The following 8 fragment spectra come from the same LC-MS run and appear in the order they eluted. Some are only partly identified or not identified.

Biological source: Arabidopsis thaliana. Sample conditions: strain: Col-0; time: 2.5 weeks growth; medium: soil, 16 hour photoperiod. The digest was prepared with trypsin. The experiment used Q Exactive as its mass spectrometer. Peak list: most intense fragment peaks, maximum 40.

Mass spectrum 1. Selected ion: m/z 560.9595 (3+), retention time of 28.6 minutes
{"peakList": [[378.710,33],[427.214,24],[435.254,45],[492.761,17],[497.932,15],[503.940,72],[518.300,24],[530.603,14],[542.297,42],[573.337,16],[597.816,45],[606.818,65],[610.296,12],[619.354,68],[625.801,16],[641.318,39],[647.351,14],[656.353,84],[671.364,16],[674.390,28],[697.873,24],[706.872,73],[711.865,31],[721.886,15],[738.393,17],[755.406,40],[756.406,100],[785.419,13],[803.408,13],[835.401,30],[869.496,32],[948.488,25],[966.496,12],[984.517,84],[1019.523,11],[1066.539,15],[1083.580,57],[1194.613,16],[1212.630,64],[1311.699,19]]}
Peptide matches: {"GNPTVEVDIHTSNGIK": 0.99}
Precursor mass error: +5.2 ppm
Cleavages seen: 11 of 15
Precursor neutral mass: 1679.857 Da
Assignments: 378.710 = y7(2+), 435.254 = y8(2+), 492.761 = y9(2+), 503.940 = y14(3+), 518.300 = y5, 542.297 = y10(2+), 597.816 = y11-H2O(2+), 606.818 = y11(2+), 619.354 = y6, 625.801 = b12(2+), 641.318 = internal PTVEVD, 647.351 = y12-H2O(2+), 656.353 = y12(2+), 697.873 = y13-H2O(2+), 706.872 = y13(2+), 738.393 = y7-H2O, 755.406 = y14(2+), 756.406 = y7, 803.408 = y15-H2O(2+), 869.496 = y8, 966.496 = y9-H2O, 984.517 = y9, 1083.580 = y10, 1194.613 = y11-H2O, 1212.630 = y11, 1311.699 = y12

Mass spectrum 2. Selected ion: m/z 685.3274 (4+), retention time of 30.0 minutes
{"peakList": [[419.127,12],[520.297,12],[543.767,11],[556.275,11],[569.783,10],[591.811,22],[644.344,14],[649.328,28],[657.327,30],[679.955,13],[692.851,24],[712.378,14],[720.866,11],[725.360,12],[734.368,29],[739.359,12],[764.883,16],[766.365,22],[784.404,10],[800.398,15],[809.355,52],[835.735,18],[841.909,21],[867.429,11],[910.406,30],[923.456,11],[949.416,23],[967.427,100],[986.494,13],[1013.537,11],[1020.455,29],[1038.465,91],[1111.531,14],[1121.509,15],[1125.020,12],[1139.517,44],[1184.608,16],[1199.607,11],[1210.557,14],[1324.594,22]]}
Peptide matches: {"SQAETGEIKGHYLNATAGTC(cam)EEMIK": 0.45, "SQAETGEIKGHYLNATAGTC(cam)EEMLK": 0.45}
The sequence fits with Ile and with Leu.
Precursor neutral mass: 2737.280 Da
Assignments under the best match: 419.127 = internal C(cam)EE, 569.783 = b11(2+), 649.328 = y5, 764.883 = b14(2+), 800.398 = b15(2+), 809.355 = y6, 841.909 = b16-H2O(2+), 910.406 = y7, 949.416 = y8-H2O, 967.427 = y8, 1020.455 = y9-H2O, 1038.465 = y9, 1111.531 = y20(2+), 1139.517 = y10, 1210.557 = y11, 1324.594 = y12

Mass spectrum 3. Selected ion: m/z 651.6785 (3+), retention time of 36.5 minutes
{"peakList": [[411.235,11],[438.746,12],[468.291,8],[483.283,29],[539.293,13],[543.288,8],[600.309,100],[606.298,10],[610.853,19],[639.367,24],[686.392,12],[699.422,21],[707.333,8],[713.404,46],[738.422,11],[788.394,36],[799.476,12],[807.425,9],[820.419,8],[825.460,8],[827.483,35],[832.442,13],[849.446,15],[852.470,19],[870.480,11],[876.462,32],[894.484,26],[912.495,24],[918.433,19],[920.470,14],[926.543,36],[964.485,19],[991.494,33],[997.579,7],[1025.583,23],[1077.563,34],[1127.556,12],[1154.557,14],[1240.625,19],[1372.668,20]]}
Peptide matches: {"IPEKLAFYDYIGNNPAK": 0.99}
Precursor mass error: +4.8 ppm
Cleavages seen: 10 of 16
Precursor neutral mass: 1952.014 Da
Assignments: 411.235 = y4-H2O, 468.291 = b4, 539.293 = b9(2+), 543.288 = y5, 600.309 = y6, 686.392 = internal PEKLAF, 713.404 = y7, 799.476 = b7, 807.425 = y14(2+), 876.462 = y8, 920.470 = y16(2+), 991.494 = y9, 1077.563 = b9, 1154.557 = y10, 1240.625 = b10, 1372.668 = y12

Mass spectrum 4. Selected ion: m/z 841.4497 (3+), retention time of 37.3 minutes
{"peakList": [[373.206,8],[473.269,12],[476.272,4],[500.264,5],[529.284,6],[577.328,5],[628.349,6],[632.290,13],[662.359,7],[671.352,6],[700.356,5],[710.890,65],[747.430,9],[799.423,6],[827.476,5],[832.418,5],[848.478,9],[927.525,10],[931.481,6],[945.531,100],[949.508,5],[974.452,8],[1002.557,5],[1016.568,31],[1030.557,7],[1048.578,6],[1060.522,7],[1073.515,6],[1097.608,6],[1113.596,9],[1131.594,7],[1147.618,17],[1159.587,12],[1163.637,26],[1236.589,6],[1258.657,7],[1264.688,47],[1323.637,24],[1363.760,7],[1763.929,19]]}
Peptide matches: {"VETGMIKPGM(ox)VVTFAPTGLTTEVK": 0.90, "VETGM(ox)IKPGMVVTFAPTGLTTEVK": 0.10}
These differ only in where the modification sits.
Precursor mass error: +4.0 ppm
Cleavages seen: 12 of 23
Precursor neutral mass: 2521.327 Da
Assignments under the best match: 473.269 = y9(2+), 476.272 = y4, 577.328 = y5, 671.352 = b13-H2O(2+), 747.430 = y7, 848.478 = y8, 927.525 = y9-H2O, 945.531 = y9, 1016.568 = y10, 1060.522 = b10, 1131.594 = a11, 1147.618 = y22(2+), 1159.587 = b11, 1163.637 = y11, 1258.657 = b12, 1264.688 = y12, 1363.760 = y13, 1763.929 = y17

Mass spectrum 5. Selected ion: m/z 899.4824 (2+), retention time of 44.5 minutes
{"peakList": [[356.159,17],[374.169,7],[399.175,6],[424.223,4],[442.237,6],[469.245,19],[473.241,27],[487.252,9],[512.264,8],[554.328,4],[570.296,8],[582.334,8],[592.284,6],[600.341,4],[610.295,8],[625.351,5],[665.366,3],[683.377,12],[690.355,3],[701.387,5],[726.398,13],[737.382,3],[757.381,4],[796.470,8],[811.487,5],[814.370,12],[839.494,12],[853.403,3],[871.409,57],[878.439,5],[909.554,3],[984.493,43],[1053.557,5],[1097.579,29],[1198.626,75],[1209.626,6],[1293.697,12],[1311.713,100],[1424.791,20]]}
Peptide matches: {"(ac)-SIMLIGNKC(cam)DLAHKR": 0.60}
Precursor neutral mass: 1796.950 Da
Assignments: 356.159 = b3-H2O, 374.169 = b3, 469.245 = b4-H2O, 487.252 = b4, 582.334 = b5-H2O, 600.341 = b5, 1198.626 = y10, 1293.697 = y11-H2O, 1311.713 = y11, 1424.791 = y12

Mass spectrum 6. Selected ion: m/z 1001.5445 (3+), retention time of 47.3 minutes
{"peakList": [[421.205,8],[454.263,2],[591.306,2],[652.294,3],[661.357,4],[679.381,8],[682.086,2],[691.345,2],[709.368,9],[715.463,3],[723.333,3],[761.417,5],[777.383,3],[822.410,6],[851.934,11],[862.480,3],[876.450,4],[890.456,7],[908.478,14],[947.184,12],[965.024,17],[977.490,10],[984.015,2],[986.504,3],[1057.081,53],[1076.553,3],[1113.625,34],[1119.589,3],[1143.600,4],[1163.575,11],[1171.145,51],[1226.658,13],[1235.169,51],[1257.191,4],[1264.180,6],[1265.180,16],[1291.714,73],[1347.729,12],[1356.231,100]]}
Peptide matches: {"YKELQDIIAILGLDELSEEDRLTVAR": 0.90}
Precursor mass error: +4.8 ppm
Cleavages seen: 13 of 25
Precursor neutral mass: 3001.612 Da
Assignments: 421.205 = b3, 679.381 = b12(2+), 709.368 = y12(2+), 715.463 = y6, 777.383 = b6, 851.934 = y15(2+), 890.456 = b7, 908.478 = y16(2+), 947.184 = y25(3+), 965.024 = y17(2+), 986.504 = b8-NH3, 1057.081 = y19(2+), 1113.625 = y20(2+), 1171.145 = y21(2+), 1226.658 = y22-NH3(2+), 1235.169 = y22(2+), 1291.714 = y23(2+), 1347.729 = y24-NH3(2+), 1356.231 = y24(2+)

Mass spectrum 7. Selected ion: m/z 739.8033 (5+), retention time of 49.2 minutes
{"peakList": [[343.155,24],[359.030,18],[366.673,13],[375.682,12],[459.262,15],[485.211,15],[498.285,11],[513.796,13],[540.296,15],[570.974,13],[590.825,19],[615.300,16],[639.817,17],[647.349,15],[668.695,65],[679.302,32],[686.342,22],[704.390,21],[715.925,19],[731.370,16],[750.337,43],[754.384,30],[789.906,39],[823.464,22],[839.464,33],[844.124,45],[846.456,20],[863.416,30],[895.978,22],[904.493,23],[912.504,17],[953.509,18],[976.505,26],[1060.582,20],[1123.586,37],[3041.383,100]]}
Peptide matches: {"GGLDPVTGGLWLTDIAHHHLAIAILFLIAGHM(ox)YR": 0.60}
Precursor neutral mass: 3693.980 Da
Assignments: 343.155 = b4, 485.211 = y3, 615.300 = y5-CH4SO, 679.302 = y5, 686.342 = y6-CH4SO, 750.337 = y6, 754.384 = b9, 863.416 = y7, 912.504 = y8-CH4SO, 976.505 = y8, 1123.586 = y9

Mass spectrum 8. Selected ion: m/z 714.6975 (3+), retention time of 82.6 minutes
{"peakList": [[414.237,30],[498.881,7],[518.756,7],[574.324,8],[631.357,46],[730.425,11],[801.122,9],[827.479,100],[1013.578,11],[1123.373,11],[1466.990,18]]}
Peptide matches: {"GMDVVDMGNPLSVPVGGATLGR": 0.60}
Precursor neutral mass: 2141.071 Da
Assignments: 414.237 = y9(2+), 574.324 = y6, 631.357 = y7, 730.425 = y8, 827.479 = y9, 1013.578 = y11